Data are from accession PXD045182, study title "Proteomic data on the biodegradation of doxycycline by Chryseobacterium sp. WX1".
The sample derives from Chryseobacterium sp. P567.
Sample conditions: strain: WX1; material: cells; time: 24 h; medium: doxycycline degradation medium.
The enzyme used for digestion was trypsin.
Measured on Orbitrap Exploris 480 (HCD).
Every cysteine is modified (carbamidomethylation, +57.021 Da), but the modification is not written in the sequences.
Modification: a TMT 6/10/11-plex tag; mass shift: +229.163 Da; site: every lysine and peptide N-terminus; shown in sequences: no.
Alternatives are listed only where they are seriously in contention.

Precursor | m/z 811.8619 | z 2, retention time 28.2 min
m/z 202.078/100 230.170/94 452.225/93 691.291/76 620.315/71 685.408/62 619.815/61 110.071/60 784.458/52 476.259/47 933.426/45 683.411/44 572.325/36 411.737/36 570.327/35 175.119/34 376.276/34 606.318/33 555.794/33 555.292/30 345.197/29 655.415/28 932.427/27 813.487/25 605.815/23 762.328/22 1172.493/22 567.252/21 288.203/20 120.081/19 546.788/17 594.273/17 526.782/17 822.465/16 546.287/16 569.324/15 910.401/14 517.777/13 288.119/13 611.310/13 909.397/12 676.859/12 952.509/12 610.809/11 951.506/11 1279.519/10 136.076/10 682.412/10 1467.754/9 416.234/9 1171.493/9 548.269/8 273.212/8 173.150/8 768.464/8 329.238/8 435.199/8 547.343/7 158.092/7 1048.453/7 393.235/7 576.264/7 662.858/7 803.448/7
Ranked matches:
* DACN[+0.9840]AFFN[+0.9840]NYR, 99%
Modified residues: deamidation on N4 and deamidation on N8 | Molecular formula: C68[13C]4H100N17[15N]O23S | Calculated mass: 1621.7034 Da | Precursor mass error: +3.6 ppm | Explained intensity: 30% | Bond coverage: 9 of 10 | Measured neutral mass: 1621.709 Da | Order not fixed by the main ion series: N9-Y10
Peak identities:
m/z 202.078/100(?) 230.170/94(whole tag) 452.225/93(y3) 691.291/76(b4) 620.315/71(?) 685.408/62(?) 619.815/61(?) 110.071/60(?) 784.458/52(?) 476.259/47(?) 933.426/45(?) 683.411/44(?) 572.325/36(?) 411.737/36(?) 570.327/35(?) 175.119/34(y1) 376.276/34(?) 606.318/33(?) 555.794/33(?) 555.292/30(?) 345.197/29(b1) 655.415/28(?) 932.427/27(y7) 813.487/25(?) 605.815/23(?) 762.328/22(b5) 1172.493/22(?) 567.252/21(y4) 288.203/20(?) 120.081/19(immonium F) 546.788/17(?) 594.273/17(?) 526.782/17(?) 822.465/16(?) 546.287/16(?) 569.324/15(?) 910.401/14(b6+i) 517.777/13(?) 288.119/13(?) 611.310/13(?) 909.397/12(b6) 676.859/12(?) 952.509/12(?) 610.809/11(?) 951.506/11(?) 1279.519/10(?) 136.076/10(immonium Y) 682.412/10(?) 1467.754/9(?) 416.234/9(b2) 1171.493/9(b8) 548.269/8(a3) 273.212/8(?) 173.150/8(?) 768.464/8(?) 329.238/8(?) 435.199/8(y3-NH3) 547.343/7(?) 158.092/7(y1-NH3) 1048.453/7(?) 393.235/7(?) 576.264/7(b3) 662.858/7(?) 803.448/7(?)